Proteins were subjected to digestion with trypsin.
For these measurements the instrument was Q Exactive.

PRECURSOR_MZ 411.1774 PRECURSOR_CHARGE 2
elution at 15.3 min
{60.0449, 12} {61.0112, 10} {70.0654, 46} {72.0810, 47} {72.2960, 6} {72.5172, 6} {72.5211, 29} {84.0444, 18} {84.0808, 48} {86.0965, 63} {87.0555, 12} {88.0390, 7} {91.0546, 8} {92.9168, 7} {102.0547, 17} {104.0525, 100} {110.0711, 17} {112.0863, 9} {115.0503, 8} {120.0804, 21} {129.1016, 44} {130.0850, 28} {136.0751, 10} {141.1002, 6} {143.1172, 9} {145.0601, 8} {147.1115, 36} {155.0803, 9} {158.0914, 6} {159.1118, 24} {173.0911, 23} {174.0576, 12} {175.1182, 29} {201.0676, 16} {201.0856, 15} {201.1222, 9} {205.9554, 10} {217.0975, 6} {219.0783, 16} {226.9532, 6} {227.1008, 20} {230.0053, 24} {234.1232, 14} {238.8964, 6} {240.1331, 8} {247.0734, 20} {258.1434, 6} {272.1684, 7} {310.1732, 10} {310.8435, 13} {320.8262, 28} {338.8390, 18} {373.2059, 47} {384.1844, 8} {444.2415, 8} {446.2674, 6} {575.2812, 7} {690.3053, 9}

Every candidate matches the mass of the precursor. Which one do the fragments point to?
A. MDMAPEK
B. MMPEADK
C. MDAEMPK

MDMAPEK, option A. Matched fragment ions of the b and y series: 6 for A, 2 for B and 4 for C.

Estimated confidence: secure
Fragment ions: immonium P at 70.0654, immonium E-H2O at 84.0444, immonium K-NH3 at 84.0808, immonium D at 88.0390, immonium E at 102.0547, immonium M at 104.0525, y1-H2O at 129.1016, y1-NH3 at 130.0850, y1 at 147.1115, a2 at 219.0783, b2 at 247.0734, y2-H2O at 258.1434, y3 at 373.2059, y4 at 444.2415, y5 at 575.2812, y6 at 690.3053